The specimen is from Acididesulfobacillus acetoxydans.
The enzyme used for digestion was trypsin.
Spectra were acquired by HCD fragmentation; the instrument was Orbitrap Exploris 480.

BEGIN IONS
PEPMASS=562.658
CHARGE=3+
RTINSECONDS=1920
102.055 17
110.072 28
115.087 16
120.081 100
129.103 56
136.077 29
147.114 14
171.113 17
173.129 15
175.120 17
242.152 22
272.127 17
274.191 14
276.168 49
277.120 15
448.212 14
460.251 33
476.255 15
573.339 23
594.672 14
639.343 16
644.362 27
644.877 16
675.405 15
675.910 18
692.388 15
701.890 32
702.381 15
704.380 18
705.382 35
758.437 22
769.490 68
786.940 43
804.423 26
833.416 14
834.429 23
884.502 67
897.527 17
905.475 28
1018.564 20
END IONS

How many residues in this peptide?
16 amino acid residues.

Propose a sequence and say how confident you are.
LGLDGVILTKLDGDTR
Estimated probability: 99%

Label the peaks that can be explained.
y1 +R	175.12
y2 +T	276.17
y4 +GD	448.21
y7 +KLD	804.42
y8 +T	905.48
y9 +L	1018.56
y12++ +GVI	644.36
y13++ +D	701.89
y14++ +L	758.44
y15++ +G	786.94
b2 +LG	171.11
int. DGV	272.13

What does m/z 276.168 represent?
Peak at m/z 276.168, assigned y2: the last 2 residues (TR), charge 1+.

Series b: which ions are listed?
b2.